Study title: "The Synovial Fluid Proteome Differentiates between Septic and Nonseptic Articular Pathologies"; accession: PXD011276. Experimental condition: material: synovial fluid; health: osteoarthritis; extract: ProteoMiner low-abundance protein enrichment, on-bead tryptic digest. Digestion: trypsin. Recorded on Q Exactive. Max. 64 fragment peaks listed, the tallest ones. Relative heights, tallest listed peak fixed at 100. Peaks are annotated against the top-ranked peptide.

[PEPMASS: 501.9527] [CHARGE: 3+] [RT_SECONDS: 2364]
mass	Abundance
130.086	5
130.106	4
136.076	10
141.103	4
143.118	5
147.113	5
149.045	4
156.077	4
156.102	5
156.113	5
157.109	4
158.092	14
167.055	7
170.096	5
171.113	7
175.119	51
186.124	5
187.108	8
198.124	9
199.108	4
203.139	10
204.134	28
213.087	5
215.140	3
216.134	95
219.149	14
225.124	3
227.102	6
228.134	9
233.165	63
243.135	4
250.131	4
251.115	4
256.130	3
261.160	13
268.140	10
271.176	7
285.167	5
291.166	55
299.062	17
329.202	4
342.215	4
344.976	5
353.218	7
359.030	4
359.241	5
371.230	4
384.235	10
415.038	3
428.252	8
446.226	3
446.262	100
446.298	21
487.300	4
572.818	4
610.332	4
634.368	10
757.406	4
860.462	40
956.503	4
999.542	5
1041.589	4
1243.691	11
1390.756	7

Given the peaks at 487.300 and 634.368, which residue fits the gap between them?
The gap amounts to 147.068; the matching residue is phenylalanine (F) at residue mass 147.068.

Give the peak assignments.
157.109 -> y1-H2O | 158.092 -> y1-NH3 | 175.119 -> y1 | 233.165 -> a2 | 261.160 -> b2 | 271.176 -> y2-NH3 | 342.215 -> b3-H2O | 359.241 -> y3 | 384.235 -> int(VQR) | 487.300 -> y4 | 572.818 -> y9++ | 634.368 -> y5 | 860.462 -> y7 | 999.542 -> b8-H2O | 1243.691 -> y10 | 1390.756 -> y11

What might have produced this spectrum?
  LFVQRPEFQALR: very high

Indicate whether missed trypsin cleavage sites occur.
The peptide contains none.